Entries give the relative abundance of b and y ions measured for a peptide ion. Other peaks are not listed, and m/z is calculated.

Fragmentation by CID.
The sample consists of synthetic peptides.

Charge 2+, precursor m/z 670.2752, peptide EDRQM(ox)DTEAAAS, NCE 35
319.161; I=1 [y4] / 546.717; I=4 [b9^2+] / 549.251; I=1 [y6] / 582.235; I=43 [b10^2+] / 605.754; I=2 [y11^2+] / 617.754; I=100 [b11^2+] / 791.299; I=1 [b6] / 892.346; I=1 [b7] / 1021.389; I=3 [b8] / 1092.426; I=3 [b9] /
1163.463; I=5 [b10]

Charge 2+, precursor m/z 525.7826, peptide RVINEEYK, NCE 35
310.176; I=53 [y2] / 369.261; I=4 [b3] / 439.219; I=6 [y3] / 447.732; I=3 [y7^2+] / 483.304; I=6 [b4] / 568.261; I=1 [y4] / 612.346; I=18 [b5] / 682.304; I=2 [y5] / 741.389; I=100 [b6] / 795.388; I=2 [y6] /
894.457; I=2 [y7] / 904.452; I=27 [b7]

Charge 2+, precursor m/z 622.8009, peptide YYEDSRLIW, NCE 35
205.097; I=22 [y1] / 318.181; I=8 [y2] / 327.134; I=14 [b2] / 407.672; I=1 [b6^2+] / 431.265; I=2 [y3] / 456.177; I=6 [b3] / 464.214; I=8 [b7^2+] / 520.756; I=18 [b8^2+] / 541.269; I=1 [y8^2+] / 571.203; I=5 [b4] /
587.366; I=4 [y4] / 658.235; I=1 [b5] / 674.398; I=7 [y5] / 789.425; I=13 [y6] / 814.337; I=6 [b6] / 918.468; I=39 [y7] / 927.421; I=21 [b7] / 1040.505; I=100 [b8] / 1081.531; I=2 [y8]

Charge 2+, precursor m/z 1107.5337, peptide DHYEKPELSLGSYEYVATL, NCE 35
416.156; I=7 [b3] / 545.199; I=14 [b4] / 566.318; I=2 [y5] / 673.294; I=12 [b5] / 678.825; I=1 [b12^2+] / 695.361; I=2 [y6] / 760.357; I=3 [b13^2+] / 770.347; I=3 [b6] / 824.878; I=13 [b14^2+] / 835.438; I=2 [y15^2+] /
858.424; I=2 [y7] / 899.389; I=13 [b7] / 906.410; I=46 [b15^2+] / 945.456; I=1 [y8] / 955.944; I=100 [b16^2+] / 981.491; I=4 [y17^2+] / 991.463; I=99 [b17^2+] / 1002.478; I=3 [y9] / 1012.473; I=26 [b8] / 1041.986; I=85 [b18^2+] /
1050.020; I=45 [y18^2+] / 1099.505; I=1 [b9] / 1202.594; I=5 [y11] / 1212.589; I=17 [b10] / 1269.611; I=6 [b11] / 1315.678; I=3 [y12] / 1356.643; I=7 [b12] / 1519.706; I=8 [b13] / 1541.773; I=13 [y14] / 1648.749; I=12 [b14] /
1669.868; I=5 [y15] / 1798.911; I=3 [y16] / 1811.812; I=7 [b15] / 1910.881; I=3 [b16] / 1961.974; I=4 [y17]

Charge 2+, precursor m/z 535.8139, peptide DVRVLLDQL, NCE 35
215.103; I=3 [b2] / 260.160; I=8 [y2] / 348.724; I=2 [b6^2+] / 371.204; I=19 [b3] / 375.187; I=40 [y3] / 406.237; I=10 [b7^2+] / 428.766; I=1 [y7^2+] / 470.272; I=88 [b4] / 478.300; I=8 [y8^2+] / 488.271; I=34 [y4] /
583.356; I=52 [b5] / 601.356; I=8 [y5] / 696.440; I=100 [b6] / 700.424; I=19 [y6] / 811.467; I=30 [b7] / 856.525; I=9 [y7] / 939.526; I=24 [b8]

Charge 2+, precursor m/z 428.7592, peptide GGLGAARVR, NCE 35
175.119; I=100 [y1] / 228.134; I=22 [b3] / 251.166; I=6 [y4^2+] / 274.187; I=29 [y2] / 285.156; I=18 [b4] / 286.685; I=18 [y5^2+] / 315.196; I=49 [y6^2+] / 341.703; I=14 [b8^2+] / 356.193; I=29 [b5] / 371.738; I=53 [y7^2+] /
400.248; I=37 [y8^2+] / 501.326; I=31 [y4] / 572.363; I=16 [y5] / 583.331; I=55 [b7] / 629.384; I=43 [y6] / 682.399; I=78 [b8] / 799.490; I=2 [y8]

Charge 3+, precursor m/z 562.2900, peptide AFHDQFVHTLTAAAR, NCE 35
175.119; I=7 [y1] / 219.113; I=11 [b2] / 317.193; I=4 [y3] / 356.172; I=22 [b3] / 388.230; I=15 [y4] / 420.738; I=30 [y8^2+] / 470.272; I=7 [y9^2+] / 471.199; I=26 [b4] / 491.730; I=59 [b8^2+] / 542.254; I=41 [b9^2+] /
543.806; I=19 [y10^2+] / 598.796; I=26 [b10^2+] / 599.257; I=56 [b5] / 602.362; I=44 [y6] / 607.836; I=48 [y11^2+] / 649.320; I=7 [b11^2+] / 665.349; I=100 [y12^2+] / 684.838; I=4 [b12^2+] / 703.410; I=56 [y7] / 720.357; I=7 [b13^2+] /
733.879; I=78 [y13^2+] / 746.326; I=15 [b6] / 840.469; I=15 [y8] / 845.394; I=30 [b7]

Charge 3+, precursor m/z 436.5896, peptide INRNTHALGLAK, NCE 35
147.113; I=12 [y1] / 166.121; I=1 [y3^2+] / 218.150; I=5 [y2] / 228.134; I=2 [b2] / 286.692; I=2 [y6^2+] / 300.167; I=3 [b5^2+] / 331.234; I=3 [y3] / 355.221; I=100 [y7^2+] / 368.696; I=43 [b6^2+] / 384.235; I=4 [b3] /
388.255; I=23 [y4] / 404.215; I=65 [b7^2+] / 405.745; I=6 [y8^2+] / 460.757; I=25 [b8^2+] / 462.767; I=1 [y9^2+] / 489.267; I=55 [b9^2+] / 498.278; I=5 [b4] / 501.340; I=41 [y5] / 540.817; I=43 [y10^2+] / 545.809; I=74 [b10^2+] /
572.377; I=88 [y6] / 581.328; I=79 [b11^2+] / 597.839; I=27 [y11^2+] / 599.326; I=17 [b5] / 709.436; I=5 [y7] / 736.385; I=4 [b6] / 807.422; I=3 [b7]

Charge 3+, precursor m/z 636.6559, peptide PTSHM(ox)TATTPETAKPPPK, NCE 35
199.108; I=3 [b2] / 212.103; I=2 [b4^2+] / 244.166; I=4 [y2] / 283.687; I=1 [y5^2+] / 285.621; I=1 [b5^2+] / 286.140; I=1 [b3] / 336.145; I=2 [b6^2+] / 341.218; I=12 [y3] / 369.729; I=5 [y7^2+] / 371.663; I=4 [b7^2+] /
422.187; I=3 [b8^2+] / 423.199; I=2 [b4] / 438.271; I=36 [y4] / 472.711; I=7 [b9^2+] / 482.777; I=100 [y9^2+] / 521.237; I=4 [b10^2+] / 533.301; I=19 [y10^2+] / 566.366; I=15 [y5] / 570.234; I=24 [b5] / 583.824; I=24 [y11^2+] /
585.758; I=13 [b11^2+] / 619.343; I=54 [y12^2+] / 669.867; I=5 [y13^2+] / 671.282; I=7 [b6] / 735.848; I=13 [b14^2+] / 738.451; I=29 [y7] / 742.319; I=10 [b7] / 743.385; I=13 [y14^2+] / 784.375; I=4 [b15^2+] / 811.914; I=4 [y15^2+] /
832.901; I=5 [b16^2+] / 843.367; I=10 [b8] / 855.430; I=13 [y16^2+] / 867.493; I=10 [y8] / 881.427; I=5 [b17^2+] / 905.954; I=11 [y17^2+] / 944.414; I=38 [b9] / 964.546; I=35 [y9] / 1065.594; I=3 [y10] / 1170.510; I=2 [b11] /
1342.594; I=1 [b13]

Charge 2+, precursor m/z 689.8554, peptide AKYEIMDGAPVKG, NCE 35
200.139; I=4 [b2] / 204.134; I=6 [y2] / 303.203; I=5 [y3] / 363.203; I=10 [b3] / 368.689; I=3 [b6^2+] / 387.694; I=2 [y8^2+] / 400.255; I=43 [y4] / 426.202; I=3 [b7^2+] / 444.236; I=13 [y9^2+] / 471.293; I=11 [y5] /
490.231; I=7 [b9^2+] / 492.245; I=11 [b4] / 528.314; I=61 [y6] / 538.758; I=2 [b10^2+] / 588.292; I=11 [b11^2+] / 590.289; I=6 [y11^2+] / 605.329; I=27 [b5] / 643.341; I=52 [y7] / 652.339; I=42 [b12^2+] / 654.337; I=17 [y12^2+] /
736.370; I=23 [b6] / 774.381; I=54 [y8] / 851.397; I=51 [b7] / 887.466; I=38 [y9] / 908.418; I=6 [b8] / 979.455; I=71 [b9] / 1016.508; I=47 [y10] / 1076.508; I=3 [b10] / 1175.577; I=63 [b11] / 1179.571; I=100 [y11]

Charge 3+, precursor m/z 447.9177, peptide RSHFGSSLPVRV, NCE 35
187.132; I=2 [y3^2+] / 191.103; I=1 [b3^2+] / 235.658; I=19 [y4^2+] / 244.140; I=2 [b2] / 264.638; I=7 [b4^2+] / 274.187; I=3 [y2] / 292.200; I=2 [y5^2+] / 293.148; I=14 [b5^2+] / 336.664; I=14 [b6^2+] / 373.256; I=8 [y3] /
379.232; I=2 [y7^2+] / 380.180; I=21 [b7^2+] / 381.199; I=32 [b3] / 407.743; I=4 [y8^2+] / 436.722; I=41 [b8^2+] / 470.309; I=100 [y4] / 481.277; I=4 [y9^2+] / 528.268; I=2 [b4] / 534.783; I=2 [b10^2+] / 583.393; I=8 [y5] /
585.289; I=4 [b5] / 593.322; I=2 [y11^2+] / 612.833; I=8 [b11^2+] / 670.425; I=8 [y6] / 672.321; I=3 [b6] / 757.457; I=6 [y7] / 759.353; I=6 [b7] / 814.478; I=4 [y8] / 872.437; I=4 [b8]